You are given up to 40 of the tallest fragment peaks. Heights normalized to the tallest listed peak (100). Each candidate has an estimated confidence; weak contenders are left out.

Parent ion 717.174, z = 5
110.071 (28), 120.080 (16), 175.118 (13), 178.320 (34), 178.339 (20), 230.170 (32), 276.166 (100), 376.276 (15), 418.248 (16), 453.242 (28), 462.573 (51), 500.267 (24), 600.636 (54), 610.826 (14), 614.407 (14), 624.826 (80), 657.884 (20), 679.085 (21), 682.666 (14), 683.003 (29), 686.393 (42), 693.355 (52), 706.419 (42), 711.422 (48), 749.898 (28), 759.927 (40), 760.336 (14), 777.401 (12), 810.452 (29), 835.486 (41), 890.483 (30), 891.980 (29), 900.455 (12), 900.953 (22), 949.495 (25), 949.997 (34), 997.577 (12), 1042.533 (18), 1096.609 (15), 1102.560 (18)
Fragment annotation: 175.118 -> y1, 276.166 -> y2, 657.884 -> y9²⁺, 686.393 -> y10²⁺, 759.927 -> y11²⁺, 810.452 -> y12²⁺, 891.980 -> y13²⁺, 949.495 -> y14²⁺, 1042.533 -> y15²⁺, 624.826 -> b6²⁺, 693.355 -> b7²⁺, 462.573 -> b7³⁺, 749.898 -> b8²⁺, 500.267 -> b8³⁺, 900.455 -> b10²⁺, 600.636 -> b10³⁺, 110.071 -> immonium H, 120.080 -> immonium F, 230.170 -> cleaved tag, 900.953 -> b10²⁺+i, 949.997 -> y14²⁺+i
Putative IDs: {"[TMT6plex]-NWDDMK[TMT6plex]HLWDYTFGPEK[TMT6plex]LNIDTR": "99%"}
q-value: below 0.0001
Source protein: Actin-related protein 2 (ACTR2, P61160)

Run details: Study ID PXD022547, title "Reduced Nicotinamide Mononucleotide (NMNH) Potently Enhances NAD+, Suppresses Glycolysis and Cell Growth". The biological source of the sample is Homo sapiens. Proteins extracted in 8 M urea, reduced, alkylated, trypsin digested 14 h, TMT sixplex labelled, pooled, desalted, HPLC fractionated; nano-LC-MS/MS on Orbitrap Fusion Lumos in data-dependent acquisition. The protease used was trypsin. Recorded with HCD fragmentation (instrument: Orbitrap Fusion Lumos).